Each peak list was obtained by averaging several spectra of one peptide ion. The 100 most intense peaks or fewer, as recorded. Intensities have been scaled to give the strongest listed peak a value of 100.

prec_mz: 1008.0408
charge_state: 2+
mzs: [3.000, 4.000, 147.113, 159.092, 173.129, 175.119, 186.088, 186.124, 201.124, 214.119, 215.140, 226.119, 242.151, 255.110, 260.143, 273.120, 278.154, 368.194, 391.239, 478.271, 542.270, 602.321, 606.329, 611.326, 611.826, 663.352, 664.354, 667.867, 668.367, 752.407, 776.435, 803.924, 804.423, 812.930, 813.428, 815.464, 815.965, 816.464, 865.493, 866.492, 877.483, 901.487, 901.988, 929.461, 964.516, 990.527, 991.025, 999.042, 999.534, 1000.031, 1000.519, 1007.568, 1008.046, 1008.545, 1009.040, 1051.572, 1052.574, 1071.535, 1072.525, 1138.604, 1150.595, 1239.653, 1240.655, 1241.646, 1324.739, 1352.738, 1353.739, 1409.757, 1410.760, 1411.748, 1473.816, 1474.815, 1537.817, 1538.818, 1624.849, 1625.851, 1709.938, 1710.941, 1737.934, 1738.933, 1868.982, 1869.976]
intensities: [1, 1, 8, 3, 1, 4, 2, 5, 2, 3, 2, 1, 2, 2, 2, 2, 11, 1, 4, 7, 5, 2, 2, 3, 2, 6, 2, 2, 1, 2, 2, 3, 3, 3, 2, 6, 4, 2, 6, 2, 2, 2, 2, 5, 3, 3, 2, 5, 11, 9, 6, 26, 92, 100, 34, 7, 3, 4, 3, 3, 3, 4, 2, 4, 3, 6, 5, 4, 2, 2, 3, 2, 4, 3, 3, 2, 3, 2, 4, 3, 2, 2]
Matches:
  NVGDRPLLWSTLGQSLMK, secure
PTMs: none | Elemental formula: C89H147N25O26S | Calculated monoisotopic mass: 2014.0670 Da | Matched intensity: 89% | Organism: Escherichia coli | Order not fixed by the main ion series: N1-V2, G3-D4, P6-L7
Peak annotations:
- 147.113: y1
- 278.154: y2
- 391.239: y3
- 478.271: y4
- 606.329: y5
- 663.352: y6
- 776.435: y7
- 877.483: y8
- 964.516: y9
- 1150.595: y10
- 1473.816: y13
- 815.464: y14(2+)
- 901.487: y16(2+)
- 214.119: b2
- 542.270: b5
- 752.407: b7
- 865.493: b8
- 1051.572: b9
- 1138.604: b10
- 1239.653: b11
- 1352.738: b12
- 1409.757: b13
- 1537.817: b14
- 1624.849: b15
- 812.930: b15(2+)
- 1737.934: b16
- 1868.982: b17
- 260.143: y2-18
- 611.326: b11-18(2+)
- 667.867: b12-18(2+)
- 803.924: b15-18(2+)
- 186.124: a2
- 1324.739: a12
- 1709.938: a16
- 999.042: parent-18(2+)
- 999.534: parent-17(2+)
- 1008.046: parent(2+)
- 173.129: internal-SL-28
- 186.088: internal-GQ
- 201.124: internal-SL
- 215.140: internal-TL
- 255.110: internal-GQS-18
- 273.120: internal-GQS
- 159.092: immonium W
- 611.826: b11-18(2+) iso1
- 664.354: y6 iso1
- 668.367: b12-18(2+) iso1
- 804.423: b15-18(2+) iso1
- 813.428: b15(2+) iso1
- 815.965: y14(2+) iso1
- 816.464: y14(2+) iso2
- 866.492: b8 iso1
- 901.988: y16(2+) iso1
- 1000.031: parent-17(2+) iso1
- 1000.519: parent-17(2+) iso2
- 1008.545: parent(2+) iso1
- 1009.040: parent(2+) iso2
- 1052.574: b9 iso1
- 1240.655: b11 iso1
- 1353.739: b12 iso1
- 1410.760: b13 iso1
- 1411.748: b13 iso2
- 1474.815: y13 iso1
- 1538.818: b14 iso1
- 1625.851: b15 iso1
- 1710.941: a16 iso1
- 1738.933: b16 iso1
- 1869.976: b17 iso1

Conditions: The sample is from Escherichia coli. Note that fragmentation was by HCD.